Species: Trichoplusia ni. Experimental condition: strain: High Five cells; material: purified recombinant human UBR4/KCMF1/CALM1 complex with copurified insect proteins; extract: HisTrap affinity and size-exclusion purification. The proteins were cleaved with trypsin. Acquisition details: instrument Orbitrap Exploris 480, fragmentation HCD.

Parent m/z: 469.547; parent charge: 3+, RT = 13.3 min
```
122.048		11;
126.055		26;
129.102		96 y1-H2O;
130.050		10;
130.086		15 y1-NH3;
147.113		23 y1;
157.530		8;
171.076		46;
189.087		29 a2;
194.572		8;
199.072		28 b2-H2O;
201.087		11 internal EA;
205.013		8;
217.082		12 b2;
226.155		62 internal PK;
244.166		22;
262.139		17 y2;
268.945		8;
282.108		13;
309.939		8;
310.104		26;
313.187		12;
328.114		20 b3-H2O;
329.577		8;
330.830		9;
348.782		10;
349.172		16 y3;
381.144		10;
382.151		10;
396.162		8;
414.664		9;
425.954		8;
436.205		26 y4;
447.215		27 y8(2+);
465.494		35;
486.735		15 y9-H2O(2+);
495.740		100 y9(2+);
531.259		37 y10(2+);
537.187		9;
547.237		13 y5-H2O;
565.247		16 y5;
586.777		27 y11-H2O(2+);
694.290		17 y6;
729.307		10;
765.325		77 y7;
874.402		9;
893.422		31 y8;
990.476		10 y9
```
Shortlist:
1. ESEAPKAEESSDK (almost certain)
PTMs: none | Formula: C56H91N15O27 | Monoisotopic mass: 1405.6209 Da | Bond coverage: 11 of 12 | From protein: Activating transcription factor 7-interacting protein 1 (LOC113498087, A0A7E5VZQ0) | Protein positions: 362-374 | Organism: Trichoplusia ni | Precursor neutral mass: 1405.619 Da